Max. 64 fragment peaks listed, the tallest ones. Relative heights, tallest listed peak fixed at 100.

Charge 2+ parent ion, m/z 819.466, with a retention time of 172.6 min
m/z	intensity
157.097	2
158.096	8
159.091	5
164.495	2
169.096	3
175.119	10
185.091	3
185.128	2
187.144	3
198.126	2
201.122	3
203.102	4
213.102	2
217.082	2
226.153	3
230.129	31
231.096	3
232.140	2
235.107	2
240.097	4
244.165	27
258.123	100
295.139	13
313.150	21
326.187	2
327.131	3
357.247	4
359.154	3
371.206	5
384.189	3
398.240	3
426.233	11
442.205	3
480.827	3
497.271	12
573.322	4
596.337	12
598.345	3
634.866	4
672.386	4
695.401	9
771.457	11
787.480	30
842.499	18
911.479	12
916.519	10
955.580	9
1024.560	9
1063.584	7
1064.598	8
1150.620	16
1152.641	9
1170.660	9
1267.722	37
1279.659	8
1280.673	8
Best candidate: WAIPSQIAVVTDIPK
Probability: 0.99
Share of listed intensity explained: 64%
From protein: Probable medium-chain acyl-CoA ligase (PA3924, Q9HX89)
Position in protein: 517-531
Observed mass: 1636.917 Da
Fragment ions: int(PS-CO) (157.10), W immonium (159.09), int(PS) (185.09), int(AI) (185.13), int(VT) (201.12), int(TD) (217.08), y2-H2O+ (226.15), a2+ (230.13), y2+ (244.17), b2+ (258.12), int(PSQ-H2O) (295.14), int(PSQ) (313.15), y3+ (357.25), b3+ (371.21), int(IPSQ) (426.23), int(PSQIA) (497.27), y5+ (573.32), int(PSQIAV) (596.34), y6+ (672.39), y7+ (771.46), y8+ (842.50), y9+ (955.58), y11+ (1170.66), y12+ (1267.72)
Looks chimeric with: TEQESFEPAAFLLR [z=2] - y1+ (175.12), b2+ (231.10), b3+ (359.15), y7+ (787.48), y8+ (916.52), y9+ (1063.58), y10+ (1150.62), y11+ (1279.66)

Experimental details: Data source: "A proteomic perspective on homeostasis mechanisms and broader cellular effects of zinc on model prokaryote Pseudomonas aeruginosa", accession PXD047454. The sample was sourced from Pseudomonas aeruginosa PAO1. Proteolytic enzyme: trypsin. Mass spectrometer used: Q Exactive.